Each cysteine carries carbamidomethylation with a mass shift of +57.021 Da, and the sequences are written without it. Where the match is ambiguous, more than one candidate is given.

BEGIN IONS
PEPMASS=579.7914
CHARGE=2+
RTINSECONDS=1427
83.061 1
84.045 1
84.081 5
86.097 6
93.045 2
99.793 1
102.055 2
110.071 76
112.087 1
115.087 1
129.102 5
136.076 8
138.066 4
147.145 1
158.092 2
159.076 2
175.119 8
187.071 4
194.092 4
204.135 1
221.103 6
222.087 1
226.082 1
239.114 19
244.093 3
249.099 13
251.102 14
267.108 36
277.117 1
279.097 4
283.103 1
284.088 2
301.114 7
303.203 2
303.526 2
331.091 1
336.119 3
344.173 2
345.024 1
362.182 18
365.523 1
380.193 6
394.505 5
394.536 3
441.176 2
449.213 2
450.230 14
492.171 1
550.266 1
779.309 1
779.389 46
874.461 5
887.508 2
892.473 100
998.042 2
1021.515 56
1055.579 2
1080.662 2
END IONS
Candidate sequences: {"HEISIESSTR": "firm, 99%"}
Theoretical neutral mass: 1157.5677 Da
Mass error: +0.5 ppm
Bond coverage: 5 of 9
Fragment matches:
84.045  imm(E-H2O)
86.097  imm(L/I)
102.055  imm(E)
110.071  imm(H)
112.087  imm(R-NH3)
158.092  y1-NH3
175.119  y1
239.114  a2
249.099  b2-H2O
267.108  b2
362.182  b3-H2O
380.193  b3
449.213  b4-H2O
450.230  y4
779.389  y7
874.461  y8-H2O
892.473  y8
1021.515  y9

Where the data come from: In terms of species, the sample is from Schistosoma mansoni. The sample: material: esophageal fragment; time: adult, 45 days after mouse infection. Proteins were proteolysed with trypsin.